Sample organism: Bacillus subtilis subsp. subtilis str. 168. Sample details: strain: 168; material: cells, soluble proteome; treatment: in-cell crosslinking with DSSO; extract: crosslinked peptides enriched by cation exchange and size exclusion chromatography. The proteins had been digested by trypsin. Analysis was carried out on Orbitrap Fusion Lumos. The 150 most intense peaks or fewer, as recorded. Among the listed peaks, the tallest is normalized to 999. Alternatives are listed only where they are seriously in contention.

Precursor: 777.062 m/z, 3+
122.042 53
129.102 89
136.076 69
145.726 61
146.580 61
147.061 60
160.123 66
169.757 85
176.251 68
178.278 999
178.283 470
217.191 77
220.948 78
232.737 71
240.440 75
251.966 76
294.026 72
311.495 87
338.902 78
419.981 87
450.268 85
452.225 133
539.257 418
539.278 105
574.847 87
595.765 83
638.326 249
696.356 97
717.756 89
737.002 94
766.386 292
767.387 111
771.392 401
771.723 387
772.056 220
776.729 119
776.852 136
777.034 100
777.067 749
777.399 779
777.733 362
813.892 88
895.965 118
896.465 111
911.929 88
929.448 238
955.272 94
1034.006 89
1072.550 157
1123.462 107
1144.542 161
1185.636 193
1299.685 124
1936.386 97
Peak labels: 539.257 y4, 771.392 precursor-NH3+++, 771.723 precursor-NH3+++ isotope, 766.386 y6, 638.326 y5, 929.448 y7, 772.056 precursor-NH3+++ 2nd isotope, 1185.636 b11, 1144.542 y9, 1072.550 b10, 452.225 y3, 1299.685 b12, 895.965 b16++, 767.387 y6 isotope, 896.465 b16++ isotope, 136.076 immonium Y
Match: KLISEGSLEDINTYQVSYNR
Confidence: 0.90
Elemental formula: C101H161N27O36
Theoretical neutral mass: 2328.1598 Da
Share of listed intensity explained: 35%
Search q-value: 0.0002
Protein's organism: Bacillus subtilis